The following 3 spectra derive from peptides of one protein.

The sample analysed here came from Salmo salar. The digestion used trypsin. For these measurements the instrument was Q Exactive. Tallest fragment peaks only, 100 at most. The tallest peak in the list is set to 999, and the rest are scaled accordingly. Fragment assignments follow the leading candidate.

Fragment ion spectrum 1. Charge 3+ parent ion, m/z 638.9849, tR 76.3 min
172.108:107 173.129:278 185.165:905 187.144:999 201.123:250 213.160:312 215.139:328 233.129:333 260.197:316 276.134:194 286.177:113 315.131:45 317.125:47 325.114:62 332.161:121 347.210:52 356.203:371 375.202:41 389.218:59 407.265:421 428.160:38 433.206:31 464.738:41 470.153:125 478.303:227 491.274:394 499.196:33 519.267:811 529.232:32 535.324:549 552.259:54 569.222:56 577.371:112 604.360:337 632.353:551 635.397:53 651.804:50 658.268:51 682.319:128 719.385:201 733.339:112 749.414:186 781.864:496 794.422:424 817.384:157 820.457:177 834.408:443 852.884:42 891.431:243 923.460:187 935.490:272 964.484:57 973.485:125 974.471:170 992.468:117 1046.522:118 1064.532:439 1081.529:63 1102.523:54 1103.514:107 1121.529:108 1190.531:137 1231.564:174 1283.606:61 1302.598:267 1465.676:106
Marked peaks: 260.197 y2; 407.265 y3; 478.303 y4; 535.324 y5; 794.422 y7; 923.460 y8; 1081.529 y10; 1283.606 y12; 356.203 b3; 519.267 b4; 632.353 b5; 719.385 b6; 834.408 b7; 891.431 b8; 992.468 b9; 1121.529 b10; 817.384 b7-NH3; 974.471 b9-H2O; 1103.514 b10-H2O; 552.259 b10-H2O++; 491.274 a4; 604.360 a5; 964.484 a9; 276.134 internal-GAF; 317.125 internal-C[+57.0215]VG; 375.202 internal-VGAF; 389.218 internal-GAFL
Peptide: RAQYISDGTEC[+57.0215]VGAFLK
Est. probability: 99%

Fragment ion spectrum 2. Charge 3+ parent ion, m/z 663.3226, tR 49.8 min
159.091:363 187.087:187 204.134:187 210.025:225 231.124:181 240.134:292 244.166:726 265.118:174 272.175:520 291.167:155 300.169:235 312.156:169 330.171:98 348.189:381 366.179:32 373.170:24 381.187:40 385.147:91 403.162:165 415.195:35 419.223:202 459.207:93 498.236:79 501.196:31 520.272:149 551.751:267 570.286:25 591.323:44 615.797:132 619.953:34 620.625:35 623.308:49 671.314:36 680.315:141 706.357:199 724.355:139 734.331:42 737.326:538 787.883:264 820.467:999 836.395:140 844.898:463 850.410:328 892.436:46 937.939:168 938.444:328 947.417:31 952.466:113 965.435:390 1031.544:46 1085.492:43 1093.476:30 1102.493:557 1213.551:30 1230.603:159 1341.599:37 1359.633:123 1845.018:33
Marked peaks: 204.134 y2; 291.167 y3; 348.189 y4; 419.223 y5; 520.272 y6; 737.326 y8; 850.410 y9; 965.435 y10; 1102.493 y11; 551.751 y11++; 615.797 y12++; 1359.633 y13; 844.898 y16++; 937.939 y17++; 300.169 b2; 415.195 b3; 947.417 y10-H2O; 1213.551 y12-NH3; 671.314 y13-H2O++; 498.236 b4-H2O; 272.175 a2; 366.179 internal-HDI; 381.187 internal-KHD; 403.162 internal-WDT; 459.207 internal-DTIE; 159.091 imm. W; 938.444 y17++ M+1
Peptide: IWDTIEKHDIGC[+57.0215]TAGSGK
Est. probability: 99%

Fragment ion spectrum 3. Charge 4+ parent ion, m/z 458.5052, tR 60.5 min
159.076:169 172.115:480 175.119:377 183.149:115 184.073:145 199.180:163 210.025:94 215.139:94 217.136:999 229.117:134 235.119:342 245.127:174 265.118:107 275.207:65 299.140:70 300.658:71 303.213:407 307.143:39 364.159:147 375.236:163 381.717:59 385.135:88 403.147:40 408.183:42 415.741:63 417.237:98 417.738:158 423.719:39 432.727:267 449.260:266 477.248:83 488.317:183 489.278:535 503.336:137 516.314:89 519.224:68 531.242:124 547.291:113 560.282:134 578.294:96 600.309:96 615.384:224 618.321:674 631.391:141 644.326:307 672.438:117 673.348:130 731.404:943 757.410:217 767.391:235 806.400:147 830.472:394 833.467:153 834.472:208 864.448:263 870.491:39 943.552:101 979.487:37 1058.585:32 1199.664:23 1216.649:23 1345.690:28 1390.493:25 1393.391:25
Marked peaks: 175.119 y1; 303.213 y2; 489.278 y4; 618.321 y5; 731.404 y6; 830.472 y7; 415.741 y7++; 943.552 y8; 1058.585 y9; 1216.649 y11; 1345.690 y12; 673.348 y12++; 600.309 y5-H2O; 300.658 y5-H2O++; 217.136 a2; 159.076 internal-GT; 229.117 internal-DI; 403.147 internal-EGTD
Peptide: MIIKEGTDIVLEGEKR
Est. probability: 99%

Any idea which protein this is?
LOW QUALITY PROTEIN: complement C3 (LOC106586139, A0A1S3PMF1).